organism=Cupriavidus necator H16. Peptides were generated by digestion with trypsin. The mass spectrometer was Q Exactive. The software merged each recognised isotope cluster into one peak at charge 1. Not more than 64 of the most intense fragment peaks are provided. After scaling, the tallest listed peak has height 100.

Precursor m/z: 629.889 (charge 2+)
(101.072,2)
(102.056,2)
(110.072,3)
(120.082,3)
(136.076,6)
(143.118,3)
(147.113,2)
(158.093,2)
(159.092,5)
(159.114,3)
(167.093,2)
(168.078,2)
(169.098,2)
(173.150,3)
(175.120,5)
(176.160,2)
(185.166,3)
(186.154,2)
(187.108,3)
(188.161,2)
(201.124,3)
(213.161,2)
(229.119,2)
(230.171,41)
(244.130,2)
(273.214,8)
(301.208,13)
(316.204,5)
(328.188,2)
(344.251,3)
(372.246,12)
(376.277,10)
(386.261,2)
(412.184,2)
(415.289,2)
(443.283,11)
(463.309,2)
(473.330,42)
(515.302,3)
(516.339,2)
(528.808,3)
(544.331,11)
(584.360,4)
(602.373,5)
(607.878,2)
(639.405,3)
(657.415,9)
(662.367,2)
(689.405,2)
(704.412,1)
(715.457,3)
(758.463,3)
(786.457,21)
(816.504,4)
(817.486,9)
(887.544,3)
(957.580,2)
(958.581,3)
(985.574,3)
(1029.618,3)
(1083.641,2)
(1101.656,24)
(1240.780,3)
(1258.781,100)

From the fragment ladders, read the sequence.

Precursor neutral mass is 1257.763 Da (m/z 629.889, charge state 2+).

In the y series, reading runs from the C-terminus and begins at water plus a proton (19.018):
y1 376.277: +357.259 = K(+229.16)
y2 473.330: +97.053 = P
y3 602.373: +129.043 = a gap consistent with E
y4 715.457: +113.084 = L/I
y5 816.504: +101.047 = T
y6 887.544: +71.040 = A
y7 958.581: +71.037 = A
The whole peptide (MH+) lies 300.19 above the last y ion, matching A with the terminal +229.16

Start at 1.007 (a proton) and follow the b series from the N-terminus:
b1 301.208: +300.201 = A with the terminal +229.16
b2 372.246: +71.038 = A
b3 443.283: +71.037 = A
b4 544.331: +101.048 = T
b5 657.415: +113.084 = L/I
b6 786.457: +129.042 = a gap consistent with E
Delta (MH+ - H2O - last b): 454.30 = possibly K(+229.16) + P (order not shown)

These steps get as far as [TMT6plex]-AAATL(129.042 Da)PK[TMT6plex], leaving the gaps open. L = Leu or Ile.

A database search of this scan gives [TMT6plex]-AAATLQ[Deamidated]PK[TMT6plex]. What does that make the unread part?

129.042 = Q[Deamidated] (calculated 129.043)
Whole peptide: calculated 1257.770 Da, measured 1257.763.

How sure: 90%
What each peak is: 376.277 [y1]; 473.330 [y2]; 602.373 [y3]; 715.457 [y4]; 816.504 [y5]; 887.544 [y6]; 958.581 [y7]; 301.208 [b1]; 372.246 [b2]; 443.283 [b3]; 544.331 [b4]; 657.415 [b5]; 786.457 [b6]; 584.360 [y3-H2O]; 639.405 [b5-H2O]; 273.214 [a1]; 344.251 [a2]; 415.289 [a3]; 516.339 [a4]; 758.463 [a6]; 1258.781 [precursor]; 244.130 [int(AAT)]; 230.171 [whole tag]